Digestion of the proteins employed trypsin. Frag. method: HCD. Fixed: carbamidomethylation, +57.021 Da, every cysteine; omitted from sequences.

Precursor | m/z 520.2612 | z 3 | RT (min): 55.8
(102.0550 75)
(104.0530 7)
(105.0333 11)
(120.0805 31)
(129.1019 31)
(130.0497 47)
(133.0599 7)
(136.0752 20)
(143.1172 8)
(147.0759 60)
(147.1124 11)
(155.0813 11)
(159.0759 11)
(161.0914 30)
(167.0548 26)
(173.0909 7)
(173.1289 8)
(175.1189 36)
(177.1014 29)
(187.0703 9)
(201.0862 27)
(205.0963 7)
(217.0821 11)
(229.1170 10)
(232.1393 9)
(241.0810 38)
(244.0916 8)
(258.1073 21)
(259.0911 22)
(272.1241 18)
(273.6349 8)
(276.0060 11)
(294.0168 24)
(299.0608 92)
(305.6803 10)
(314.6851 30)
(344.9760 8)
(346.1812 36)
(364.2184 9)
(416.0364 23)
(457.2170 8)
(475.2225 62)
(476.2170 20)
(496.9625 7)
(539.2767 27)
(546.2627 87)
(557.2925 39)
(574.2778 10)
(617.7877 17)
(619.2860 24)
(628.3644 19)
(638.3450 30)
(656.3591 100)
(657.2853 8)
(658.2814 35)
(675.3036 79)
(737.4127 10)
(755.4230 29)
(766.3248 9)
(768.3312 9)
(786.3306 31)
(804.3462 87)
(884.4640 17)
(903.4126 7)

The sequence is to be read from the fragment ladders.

The uncharged mass of the precursor at m/z 520.2612 (3+) is 1557.762 Da.

y-ion ladder, read starting at the C-terminus, from H2O plus a proton (19.018):
y1 175.1189: +156.1011 = R
y2 232.1393: +57.0204 = G
y3 346.1812: +114.0419 = N
y4 475.2225: +129.0413 = E
y5 546.2627: +71.0402 = A
y6 675.3036: +129.0409 = E
y7 804.3462: +129.0426 = E
y8 903.4126: +99.0664 = V
Last y ion to MH+: 655.36 = a gap, not read here

The b ladder begins at 1.007 (a proton) and is read from the N-terminus:
b ion 557.2925: +556.2852 = a gap, not read here
b ion 656.3591: +99.0666 = V
b ion 755.4230: +99.0639 = V
b ion 884.4640: +129.0410 = E

Reading, N- to C-terminus: <556.2852>VVEEAENGR (unresolved stretches are given as masses).

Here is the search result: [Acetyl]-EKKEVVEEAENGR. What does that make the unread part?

- [Acetyl]-EKKE: calculated 556.286, observed 556.2852
The whole peptide comes to 1557.763 Da, against 1557.762 measured.

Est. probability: 98%
Peak assignments: 656.3591 [b5] | 546.2627 [y5] | 804.3462 [y7] | 675.3036 [y6] | 102.0550 [immonium E] | 475.2225 [y4] | 557.2925 [b4] | 241.0810 [internal-EE-H2O] | 175.1189 [y1] | 346.1812 [y3] | 658.2814 [y6-NH3] | 786.3306 [y7-H2O] | 638.3450 [b5-H2O] | 755.4230 [b6] | 201.0862 [internal-EA] | 539.2767 [b4-H2O] | 259.0911 [internal-EE] | 628.3644 [a5] | 884.4640 [b7] | 229.1170 [internal-EV] | 737.4127 [b6-H2O] | 232.1393 [y2] | 273.6349 [y5^2+] | 657.2853 [y6-H2O] | 457.2170 [y4-H2O] | 244.0916 [internal-EN] | 903.4126 [y8] | 173.0909 [internal-EA-CO]